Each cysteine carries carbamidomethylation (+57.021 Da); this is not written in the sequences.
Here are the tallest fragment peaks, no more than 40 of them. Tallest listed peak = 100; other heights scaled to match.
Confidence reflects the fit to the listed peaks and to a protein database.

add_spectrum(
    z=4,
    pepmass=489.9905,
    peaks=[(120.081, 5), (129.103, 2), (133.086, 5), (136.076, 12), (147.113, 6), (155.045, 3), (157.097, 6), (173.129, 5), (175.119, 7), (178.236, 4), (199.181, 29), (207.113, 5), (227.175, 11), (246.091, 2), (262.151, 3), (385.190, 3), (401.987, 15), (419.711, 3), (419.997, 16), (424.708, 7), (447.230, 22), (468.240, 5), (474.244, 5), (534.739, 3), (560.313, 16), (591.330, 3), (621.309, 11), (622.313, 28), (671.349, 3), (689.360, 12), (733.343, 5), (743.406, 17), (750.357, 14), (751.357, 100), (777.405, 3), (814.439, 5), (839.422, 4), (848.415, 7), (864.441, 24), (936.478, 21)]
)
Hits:
#1 SPAEDHFKNEIELGQSR | highly likely
Elemental formula: C83H129N25O30
Calculated mass: 1955.9337 Da
Explained intensity: 18%
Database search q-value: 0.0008
Source protein: tRNA-t(6)A37 methylthiotransferase (LOC113498034, A0A7E5VZG2)
Location: 111-127
Taxon: Trichoplusia ni
Order not shown by the fragments: S1-I11, G14-Q15
Assigned peaks: F immonium at 120.081, a2 at 157.097, y1 at 175.119, y2 at 262.151, y4 at 447.230, y5 at 560.313, y6-H2O at 671.349, y6 at 689.360, b15++ at 848.415

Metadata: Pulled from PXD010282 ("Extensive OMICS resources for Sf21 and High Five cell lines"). Organisms in this study: Spodoptera frugiperda and Trichoplusia ni. Sample conditions: strain: High Five; material: cells; extract: tryptic peptides, high pH reversed-phase prefractionated; method: MaxQuant Andromeda peak list, HCD FTMS. The proteins were cleaved with trypsin. Charge deconvolution was applied to those fragments whose charge was readable.